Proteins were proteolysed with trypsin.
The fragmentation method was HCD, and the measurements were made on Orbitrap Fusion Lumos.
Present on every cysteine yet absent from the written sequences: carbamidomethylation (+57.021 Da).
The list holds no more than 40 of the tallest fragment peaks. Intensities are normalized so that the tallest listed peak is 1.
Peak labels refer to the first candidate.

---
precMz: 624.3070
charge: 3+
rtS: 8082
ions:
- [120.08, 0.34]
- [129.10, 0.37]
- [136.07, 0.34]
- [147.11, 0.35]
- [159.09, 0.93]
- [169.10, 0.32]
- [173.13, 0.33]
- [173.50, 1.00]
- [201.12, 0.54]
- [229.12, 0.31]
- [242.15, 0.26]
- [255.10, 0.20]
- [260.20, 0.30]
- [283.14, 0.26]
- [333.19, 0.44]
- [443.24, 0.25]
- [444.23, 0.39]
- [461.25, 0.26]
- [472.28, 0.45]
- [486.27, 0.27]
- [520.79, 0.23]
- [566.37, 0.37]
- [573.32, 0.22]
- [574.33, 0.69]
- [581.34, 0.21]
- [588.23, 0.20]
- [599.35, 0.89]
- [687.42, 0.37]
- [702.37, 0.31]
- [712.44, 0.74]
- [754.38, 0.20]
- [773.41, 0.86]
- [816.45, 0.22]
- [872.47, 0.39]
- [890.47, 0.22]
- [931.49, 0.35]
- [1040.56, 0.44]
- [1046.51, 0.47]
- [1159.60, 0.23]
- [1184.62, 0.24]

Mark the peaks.
ion	m/z
y1 +K	147.11
y2 +I	260.20
y4 +PD	472.28
y5 +T	573.32
y6 +E	702.37
y7 +A	773.41
y8 +V	872.47
y10 +PA	1040.56
y10^2+	520.79
b4	588.23
y1-H2O	129.10
b2-H2O	255.10
internal-AVA	242.15
W immonium	159.09

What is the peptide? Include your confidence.
1) [Acetyl]-TEWEAATPAVAETPDIK (prob. 99%)
Probable co-eluting peptide: KQQTIILDDELIQWK, charge 3, m/z 624.35; its peaks: y2 333.19, y3 461.25, b4 486.27, y4 574.33, b5 599.35, y5 687.42, b6 712.44, y7 931.49, y8 1046.51, y9 1159.60, b10 1184.62